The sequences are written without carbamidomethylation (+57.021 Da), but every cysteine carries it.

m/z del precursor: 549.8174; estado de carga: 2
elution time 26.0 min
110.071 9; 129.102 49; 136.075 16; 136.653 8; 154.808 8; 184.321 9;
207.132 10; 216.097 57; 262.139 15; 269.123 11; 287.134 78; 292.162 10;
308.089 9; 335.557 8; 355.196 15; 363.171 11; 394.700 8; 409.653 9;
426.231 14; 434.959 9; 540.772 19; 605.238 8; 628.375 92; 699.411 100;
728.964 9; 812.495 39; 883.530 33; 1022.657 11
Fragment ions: 216.097 [b2]; 269.123 [b3-18]; 287.134 [b3]; 628.375 [y6]; 699.411 [y7]; 812.495 [y8]; 883.530 [y9]
Possible sequences:
1) TNAIAPIAATR - fairly confident
Elemental formula: C47H83N15O15
Cleavages seen: 4 of 10

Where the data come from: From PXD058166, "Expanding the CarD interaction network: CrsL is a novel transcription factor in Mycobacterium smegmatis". Organism: Mycolicibacterium smegmatis. Digestion of the proteins employed trypsin. Spectra from Orbitrap Fusion Lumos, fragmentation method HCD.